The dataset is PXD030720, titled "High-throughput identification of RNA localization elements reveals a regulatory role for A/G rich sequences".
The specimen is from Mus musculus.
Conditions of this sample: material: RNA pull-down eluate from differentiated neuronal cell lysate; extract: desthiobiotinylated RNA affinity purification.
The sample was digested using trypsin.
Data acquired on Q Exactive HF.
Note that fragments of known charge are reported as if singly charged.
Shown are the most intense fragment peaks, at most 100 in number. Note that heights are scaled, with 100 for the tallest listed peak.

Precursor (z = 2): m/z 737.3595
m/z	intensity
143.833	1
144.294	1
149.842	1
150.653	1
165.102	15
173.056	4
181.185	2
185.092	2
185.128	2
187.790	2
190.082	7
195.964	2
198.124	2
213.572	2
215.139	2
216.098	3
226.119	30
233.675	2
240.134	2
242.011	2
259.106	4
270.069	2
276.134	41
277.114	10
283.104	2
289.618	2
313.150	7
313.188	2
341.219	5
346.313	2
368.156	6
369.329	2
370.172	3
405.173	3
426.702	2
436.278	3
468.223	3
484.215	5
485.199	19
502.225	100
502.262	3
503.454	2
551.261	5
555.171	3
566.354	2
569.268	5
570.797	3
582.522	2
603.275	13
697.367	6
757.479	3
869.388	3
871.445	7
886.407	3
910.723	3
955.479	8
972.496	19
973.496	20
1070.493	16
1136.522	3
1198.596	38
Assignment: FQKPSPWTPQSGN (high)
Modifications: none; Theoretical neutral mass: 1472.7048 Da; Mass error: -0.3 ppm; Intensity explained: 76%; Cleavages seen: 8 of 12; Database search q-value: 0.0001
Fragment matches: 190.082 = y2; 277.114 = y3; 405.173 = y4; 502.225 = y5; 603.275 = y6; 886.407 = y8; 1070.493 = y10; 1198.596 = y11; 276.134 = b2; 871.445 = b7; 972.496 = b8; 173.056 = y2-NH3; 484.215 = y5-H2O; 485.199 = y5-NH3; 869.388 = y8-NH3; 259.106 = b2-NH3; 185.092 = PS internal; 198.124 = PQ-CO internal; 216.098 = QS internal; 226.119 = PQ internal; 313.150 = PQS internal; 313.188 = KPS internal; 370.172 = PQSG internal; 468.223 = PSPW internal; 973.496 = b8 M+1